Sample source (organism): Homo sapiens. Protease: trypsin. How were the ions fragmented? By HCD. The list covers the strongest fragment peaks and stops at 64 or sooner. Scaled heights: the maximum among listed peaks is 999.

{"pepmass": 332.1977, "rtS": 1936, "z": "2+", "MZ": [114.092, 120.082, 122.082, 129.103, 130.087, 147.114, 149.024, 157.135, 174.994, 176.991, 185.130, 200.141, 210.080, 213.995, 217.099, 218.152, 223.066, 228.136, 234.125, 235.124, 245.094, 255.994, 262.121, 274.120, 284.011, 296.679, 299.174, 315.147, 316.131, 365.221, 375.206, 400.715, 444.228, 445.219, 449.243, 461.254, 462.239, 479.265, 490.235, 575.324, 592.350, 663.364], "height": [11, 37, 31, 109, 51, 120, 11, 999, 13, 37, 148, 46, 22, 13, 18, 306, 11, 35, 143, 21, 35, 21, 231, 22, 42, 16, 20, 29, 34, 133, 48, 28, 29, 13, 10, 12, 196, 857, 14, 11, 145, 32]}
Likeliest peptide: AINFAK (confidence 0.99)
Modifications: none | Elemental formula: C31H50N8O8 | Theoretical neutral mass: 662.3752 Da | Error: +8.6 ppm | Intensity explained: 88% | Source protein: Cilia- and flagella-associated protein 46 (CFAP46, Q8IYW2) | Species: Homo sapiens | Observed mass: 662.381 Da | Order not fixed by the main ion series: none
Peak assignments: a2+ at 157.135, y4+ at 479.265, y2+ at 218.152, internal NF at 262.121, y4-NH3+ at 462.239, b2+ at 185.130, y5+ at 592.350, internal NF-CO at 234.125, y3+ at 365.221, y1+ at 147.114, y1-H2O+ at 129.103, y1-NH3+ at 130.087, internal INF at 375.206, y2-H2O+ at 200.141, imm F at 120.082, internal IN at 228.136, b3+ at 299.174, y5++ at 296.679, y4-H2O+ at 461.254, y5-NH3+ at 575.324